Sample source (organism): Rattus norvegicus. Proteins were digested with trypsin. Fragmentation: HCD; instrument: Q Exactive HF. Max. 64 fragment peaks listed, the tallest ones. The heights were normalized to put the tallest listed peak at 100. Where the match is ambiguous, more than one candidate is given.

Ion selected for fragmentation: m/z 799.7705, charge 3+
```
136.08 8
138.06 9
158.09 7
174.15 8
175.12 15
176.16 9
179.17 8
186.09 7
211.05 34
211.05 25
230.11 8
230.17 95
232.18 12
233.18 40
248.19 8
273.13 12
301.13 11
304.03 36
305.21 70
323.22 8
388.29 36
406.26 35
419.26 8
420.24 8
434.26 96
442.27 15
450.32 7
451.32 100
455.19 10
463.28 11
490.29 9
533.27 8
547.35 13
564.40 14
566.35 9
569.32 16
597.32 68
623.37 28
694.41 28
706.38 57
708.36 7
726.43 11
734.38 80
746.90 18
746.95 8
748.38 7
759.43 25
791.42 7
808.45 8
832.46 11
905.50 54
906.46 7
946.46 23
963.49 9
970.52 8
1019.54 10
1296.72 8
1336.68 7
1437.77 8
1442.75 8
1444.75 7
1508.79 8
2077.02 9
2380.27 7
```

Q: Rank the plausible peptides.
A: (+304.21)-EYHPDK(+304.21)NPNAGDK(+304.21)
Probability: 0.99

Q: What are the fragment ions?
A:
* 136.08 = imm(Y)
* 158.09 = int. NA-CO
* 186.09 = int. NA
* 273.13 = int. YH-CO
* 301.13 = int. YH
* 305.21 = cleaved tag
* 406.26 = a1
* 434.26 = b1
* 451.32 = y1
* 455.19 = int. PNAGD
* 547.35 = int. K(+304.21)N
* 566.35 = y2
* 569.32 = a2
* 597.32 = b2
* 623.37 = y3
* 694.41 = y4
* 706.38 = a3
* 726.43 = y8(2+)
* 734.38 = b3
* 746.90 = b7(2+)
* 759.43 = int. PDK(+304.21)N
* 791.42 = y5-NH3
* 808.45 = y5
* 832.46 = y10(2+)
* 905.50 = y6
* 946.46 = b5
* 970.52 = int. PDK(+304.21)NPN
* 1019.54 = y7

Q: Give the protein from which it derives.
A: DnaJ homolog subfamily A member 2 (Dnaja2, O35824), residues 34 to 46.

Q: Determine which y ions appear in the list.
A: y1, y2, y3, y4, y5, y6, y7, y8 and y10.

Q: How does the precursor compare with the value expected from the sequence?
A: From the calculated m/z, 799.7708, an error of -0.4 ppm follows.